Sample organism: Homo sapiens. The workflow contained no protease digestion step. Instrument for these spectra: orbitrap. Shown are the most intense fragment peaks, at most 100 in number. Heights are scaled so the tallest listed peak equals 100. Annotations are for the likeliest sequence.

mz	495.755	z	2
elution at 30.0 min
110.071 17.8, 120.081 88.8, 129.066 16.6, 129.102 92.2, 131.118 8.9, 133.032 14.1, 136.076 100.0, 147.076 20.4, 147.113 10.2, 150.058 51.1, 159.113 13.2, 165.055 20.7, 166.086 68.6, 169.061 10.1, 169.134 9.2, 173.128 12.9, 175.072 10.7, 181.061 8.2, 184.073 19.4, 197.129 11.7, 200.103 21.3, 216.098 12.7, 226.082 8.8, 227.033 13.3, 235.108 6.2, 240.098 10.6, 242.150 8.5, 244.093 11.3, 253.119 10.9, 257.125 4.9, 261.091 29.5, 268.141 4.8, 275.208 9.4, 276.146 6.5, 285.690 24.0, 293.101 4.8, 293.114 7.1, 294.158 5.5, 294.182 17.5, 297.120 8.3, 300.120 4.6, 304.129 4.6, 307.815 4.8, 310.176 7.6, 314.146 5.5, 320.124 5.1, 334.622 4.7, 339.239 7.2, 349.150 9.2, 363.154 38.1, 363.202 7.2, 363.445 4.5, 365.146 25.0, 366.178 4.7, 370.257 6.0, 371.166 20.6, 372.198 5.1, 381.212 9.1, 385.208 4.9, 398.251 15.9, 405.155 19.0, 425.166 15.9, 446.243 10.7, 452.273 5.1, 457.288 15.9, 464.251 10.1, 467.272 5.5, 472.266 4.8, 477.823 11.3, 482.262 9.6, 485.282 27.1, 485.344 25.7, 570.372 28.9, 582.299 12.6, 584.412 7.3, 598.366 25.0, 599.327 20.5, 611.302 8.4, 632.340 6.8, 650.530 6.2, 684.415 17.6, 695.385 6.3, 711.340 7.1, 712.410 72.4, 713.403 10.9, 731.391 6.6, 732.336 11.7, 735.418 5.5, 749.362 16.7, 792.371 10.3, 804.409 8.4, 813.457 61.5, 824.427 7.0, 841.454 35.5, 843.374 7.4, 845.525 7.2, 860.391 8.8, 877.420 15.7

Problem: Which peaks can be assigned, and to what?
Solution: y1 150.058, y6 749.362, y7 877.420, b2 242.150, b3 398.251, b4 485.282, b5 598.366, b6 712.410, b7 841.454, y2-H2O 261.091, y6-NH3 732.336, y6-H2O²⁺ 366.178, y7-NH3 860.391, b4-H2O 467.272, b6-NH3 695.385, b7-NH3 824.427, a3 370.257, a4 457.288, a5 570.372, a6 684.415, a7 813.457, QRS internal 372.198

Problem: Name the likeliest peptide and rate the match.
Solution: LQRSINEM
Certainty: confident

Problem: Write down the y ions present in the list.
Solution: y1, y6 and y7.

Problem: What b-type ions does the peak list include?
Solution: b2, b3, b4, b5, b6 and b7.